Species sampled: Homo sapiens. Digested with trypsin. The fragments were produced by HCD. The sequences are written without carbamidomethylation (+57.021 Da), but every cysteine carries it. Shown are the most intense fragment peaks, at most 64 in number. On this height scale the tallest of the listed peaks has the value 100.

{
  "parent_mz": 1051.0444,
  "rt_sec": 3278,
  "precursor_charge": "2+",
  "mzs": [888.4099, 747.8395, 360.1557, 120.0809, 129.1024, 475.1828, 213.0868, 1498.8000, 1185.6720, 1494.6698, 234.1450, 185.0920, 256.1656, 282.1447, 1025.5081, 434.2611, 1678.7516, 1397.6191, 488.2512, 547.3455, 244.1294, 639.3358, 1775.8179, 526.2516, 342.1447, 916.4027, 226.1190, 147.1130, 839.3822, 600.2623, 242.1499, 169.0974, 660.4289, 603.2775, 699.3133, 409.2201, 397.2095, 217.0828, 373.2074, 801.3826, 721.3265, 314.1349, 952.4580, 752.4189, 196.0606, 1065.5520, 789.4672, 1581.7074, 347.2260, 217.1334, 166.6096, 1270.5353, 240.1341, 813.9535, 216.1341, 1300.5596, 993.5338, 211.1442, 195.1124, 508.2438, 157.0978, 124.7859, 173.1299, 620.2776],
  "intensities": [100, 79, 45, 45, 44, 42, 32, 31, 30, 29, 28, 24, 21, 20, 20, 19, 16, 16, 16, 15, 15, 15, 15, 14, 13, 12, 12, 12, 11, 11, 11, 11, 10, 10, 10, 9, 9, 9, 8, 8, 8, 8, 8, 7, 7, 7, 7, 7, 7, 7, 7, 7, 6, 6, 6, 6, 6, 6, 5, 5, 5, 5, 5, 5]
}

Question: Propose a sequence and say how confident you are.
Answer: DPFDKPSQ[+0.9840]PGELEILSISK
Conf.: near certain

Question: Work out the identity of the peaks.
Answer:
| m/z | ion |
|---|---|
| 120.0809 | immonium F |
| 129.1024 | y1-18 |
| 147.1130 | y1 |
| 185.0920 | a2 |
| 213.0868 | b2 |
| 216.1341 | y2-18 |
| 234.1450 | y2 |
| 314.1349 | internal PSQ[+0.9840] |
| 342.1447 | b3-18 |
| 347.2260 | y3 |
| 360.1557 | b3 |
| 397.2095 | internal PGEL |
| 434.2611 | y4 |
| 475.1828 | b4 |
| 488.2512 | internal PFDK |
| 526.2516 | internal PGELE |
| 547.3455 | y5 |
| 600.2623 | b11(2+) |
| 603.2775 | b5 |
| 639.3358 | internal PGELEI |
| 660.4289 | y6 |
| 721.3265 | b13(2+) |
| 789.4672 | y7 |
| 813.9535 | y15(2+) |
| 888.4099 | a8 |
| 916.4027 | b8 |
| 993.5338 | y18(2+) |
| 1185.6720 | y11 |
| 1498.8000 | y14 |